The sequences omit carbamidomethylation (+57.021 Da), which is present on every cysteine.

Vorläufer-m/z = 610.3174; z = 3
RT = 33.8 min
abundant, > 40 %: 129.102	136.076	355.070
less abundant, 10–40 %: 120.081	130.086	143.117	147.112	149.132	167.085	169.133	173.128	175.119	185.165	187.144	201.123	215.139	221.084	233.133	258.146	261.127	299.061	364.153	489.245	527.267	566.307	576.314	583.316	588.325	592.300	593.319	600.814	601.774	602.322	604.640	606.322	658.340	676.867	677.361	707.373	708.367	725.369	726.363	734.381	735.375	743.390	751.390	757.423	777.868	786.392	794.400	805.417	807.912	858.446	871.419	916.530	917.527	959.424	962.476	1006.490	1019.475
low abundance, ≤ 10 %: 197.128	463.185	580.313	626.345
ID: LTFDTTFSPNTGKKSGK
Confidence: probable, 90%
Modified residues: none
Molecular formula: C81H129N21O27
Precursor error: -3.4 ppm
Bond coverage: 7 of 16
Taxon: Homo sapiens
Measured neutral mass: 1827.930 Da
Order taken from the database: T6-S8, P9-G16
Peak assignments:
* 120.081 = F immonium
* 129.102 = y1-18
* 130.086 = y1-17
* 147.112 = y1
* 187.144 = a2
* 197.128 = b2-18
* 215.139 = b2
* 364.153 = internal-TFD
* 604.640 = parent-17^3+
* 626.345 = y12^2+
* 676.867 = y13^2+
* 725.369 = y14-18^2+
* 734.381 = y14^2+
* 807.912 = y15^2+
* 858.446 = y16^2+
* 916.530 = y9
* 917.527 = y9 isotope

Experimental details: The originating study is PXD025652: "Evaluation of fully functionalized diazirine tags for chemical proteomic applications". Derived from Homo sapiens. Peptides were generated by digestion with trypsin. Setup: Orbitrap Fusion Lumos, HCD.